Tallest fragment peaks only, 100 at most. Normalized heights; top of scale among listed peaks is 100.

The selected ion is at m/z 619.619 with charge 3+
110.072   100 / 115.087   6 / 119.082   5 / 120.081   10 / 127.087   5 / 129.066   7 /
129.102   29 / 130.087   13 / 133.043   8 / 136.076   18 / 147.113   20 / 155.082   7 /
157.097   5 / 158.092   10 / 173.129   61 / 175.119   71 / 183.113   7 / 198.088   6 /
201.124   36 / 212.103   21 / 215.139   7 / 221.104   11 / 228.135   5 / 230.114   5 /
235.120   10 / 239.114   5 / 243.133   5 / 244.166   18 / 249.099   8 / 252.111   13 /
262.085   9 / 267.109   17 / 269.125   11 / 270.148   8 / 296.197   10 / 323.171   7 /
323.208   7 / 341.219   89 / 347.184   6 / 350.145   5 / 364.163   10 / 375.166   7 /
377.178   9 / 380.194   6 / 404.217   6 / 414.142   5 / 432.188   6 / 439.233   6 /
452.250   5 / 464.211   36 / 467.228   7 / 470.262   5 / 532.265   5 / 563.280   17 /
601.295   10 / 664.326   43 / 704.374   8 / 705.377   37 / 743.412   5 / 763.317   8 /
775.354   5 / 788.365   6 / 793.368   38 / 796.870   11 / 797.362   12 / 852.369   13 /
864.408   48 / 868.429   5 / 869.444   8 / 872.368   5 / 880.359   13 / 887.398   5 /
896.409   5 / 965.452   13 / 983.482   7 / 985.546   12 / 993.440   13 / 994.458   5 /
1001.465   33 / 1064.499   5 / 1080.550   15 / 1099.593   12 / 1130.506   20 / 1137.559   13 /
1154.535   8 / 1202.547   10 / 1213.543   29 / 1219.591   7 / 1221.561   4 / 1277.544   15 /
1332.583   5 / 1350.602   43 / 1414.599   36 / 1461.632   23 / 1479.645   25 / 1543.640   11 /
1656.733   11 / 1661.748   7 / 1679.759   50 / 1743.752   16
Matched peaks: y1 +R at 175.119, y3 +SD at 377.178, y4 +S at 464.211, y5 +V at 563.280, y6 +T at 664.326, y7 +E at 793.368, y8 +A at 864.408, y9 +H at 1001.465, y10 +E at 1130.506, y11 +M[+15.9949] at 1277.544, y12 +H at 1414.599, y13 +E at 1543.640, y14 +L at 1656.733, y15 +S at 1743.752, b2 +IS at 201.124, b8 at 993.440, y1-NH3 at 158.092, y7-H2O at 775.354, y11-CH4SO at 1213.543, y12-CH4SO at 1350.602, y13-CH4SO at 1479.645, y13-H2O++ at 763.317, y15-CH4SO at 1679.759, b2-H2O at 183.113, b3-H2O at 296.197, a2 at 173.129, a8 at 965.452, internal LE-CO at 215.139, internal EH-CO at 239.114, internal LE at 243.133, internal EH-H2O at 249.099, internal EH at 267.109, internal LEH at 380.194, internal EHM[+15.9949] at 414.142, internal SLEH at 467.228, Imm-H at 110.072
Rank 1: ISLEHM[+15.9949]EHAETVSSDR (99%)
Modified residues: oxidation on M6
Chemical formula: C75H121N23O30S
Calculated monoisotopic mass: 1855.8370 Da
Backbone bonds with an ion: 14 of 15
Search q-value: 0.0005
Residues the ladder does not order: S14-D15

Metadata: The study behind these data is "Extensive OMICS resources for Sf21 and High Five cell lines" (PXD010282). The study covers Spodoptera frugiperda and Trichoplusia ni. Sample details: strain: Sf21; material: cells; extract: tryptic peptides, high pH reversed-phase prefractionated; method: MaxQuant Andromeda peak list, HCD FTMS. Peptides were generated by digestion with trypsin. Note that fragments of known charge are reported as if singly charged.